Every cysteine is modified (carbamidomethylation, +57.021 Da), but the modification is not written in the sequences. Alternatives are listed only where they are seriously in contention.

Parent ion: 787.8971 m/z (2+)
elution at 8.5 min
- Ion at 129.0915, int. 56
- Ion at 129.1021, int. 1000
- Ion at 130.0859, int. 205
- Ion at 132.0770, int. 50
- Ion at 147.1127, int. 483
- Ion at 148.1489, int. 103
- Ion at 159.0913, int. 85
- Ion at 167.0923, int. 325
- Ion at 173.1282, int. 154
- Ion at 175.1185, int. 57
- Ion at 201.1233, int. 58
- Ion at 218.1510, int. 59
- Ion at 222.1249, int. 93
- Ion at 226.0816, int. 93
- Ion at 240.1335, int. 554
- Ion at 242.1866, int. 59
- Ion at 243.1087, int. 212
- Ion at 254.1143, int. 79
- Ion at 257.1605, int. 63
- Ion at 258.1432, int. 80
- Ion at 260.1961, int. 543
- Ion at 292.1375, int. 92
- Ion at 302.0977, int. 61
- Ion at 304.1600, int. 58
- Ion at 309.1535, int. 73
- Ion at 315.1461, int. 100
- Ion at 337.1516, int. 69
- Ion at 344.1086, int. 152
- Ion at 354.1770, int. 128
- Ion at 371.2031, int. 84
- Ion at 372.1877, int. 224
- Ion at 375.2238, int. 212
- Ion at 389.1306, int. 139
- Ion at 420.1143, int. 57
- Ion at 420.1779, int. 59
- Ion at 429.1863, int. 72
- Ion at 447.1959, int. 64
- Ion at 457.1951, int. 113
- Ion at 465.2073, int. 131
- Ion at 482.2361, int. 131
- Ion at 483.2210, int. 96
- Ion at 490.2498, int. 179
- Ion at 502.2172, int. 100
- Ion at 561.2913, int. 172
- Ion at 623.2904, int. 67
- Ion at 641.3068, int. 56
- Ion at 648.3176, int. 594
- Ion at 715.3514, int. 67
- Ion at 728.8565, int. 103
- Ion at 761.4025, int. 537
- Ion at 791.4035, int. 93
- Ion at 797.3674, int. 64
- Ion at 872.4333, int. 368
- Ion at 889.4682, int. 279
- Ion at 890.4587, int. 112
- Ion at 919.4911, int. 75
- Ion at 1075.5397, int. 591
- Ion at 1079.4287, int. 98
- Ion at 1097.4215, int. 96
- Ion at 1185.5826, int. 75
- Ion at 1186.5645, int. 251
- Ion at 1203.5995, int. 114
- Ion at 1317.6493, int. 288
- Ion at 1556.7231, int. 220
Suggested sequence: EKNQWQLSADDLK (confidence 0.99)
Theoretical neutral mass: 1573.7736 Da
Error: +3.8 ppm
Backbone bonds with an ion: 11 of 12
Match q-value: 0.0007
Neutral mass: 1573.780 Da
Stretches of unproven order: E1-K2
Labelled peaks:
129.1021	y(1)-H2O
130.0859	y(1)-NH3
147.1127	y(1)
159.0913	imm W
173.1282	internal LS-CO
201.1233	internal LS
240.1335	b(2)-H2O
242.1866	y(2)-H2O
243.1087	internal NQ
258.1432	b(2)
260.1961	y(2)
302.0977	internal ADD
315.1461	internal QW
354.1770	b(3)-H2O
371.2031	internal KNQ
372.1877	b(3)
375.2238	y(3)
389.1306	internal SADD
429.1863	internal NQW
482.2361	b(4)-H2O
483.2210	b(4)-NH3
490.2498	y(4)
561.2913	y(5)
648.3176	y(6)
761.4025	y(7)
872.4333	y(8)-NH3
889.4682	y(8)
1075.5397	y(9)
1185.5826	y(10)-H2O
1186.5645	y(10)-NH3
1203.5995	y(10)
1317.6493	y(11)

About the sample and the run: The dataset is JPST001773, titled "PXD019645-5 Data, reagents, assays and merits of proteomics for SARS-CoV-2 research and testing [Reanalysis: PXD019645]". The peptides come from proteins digested with trypsin. The mass spectrometer was Orbitrap Fusion Lumos.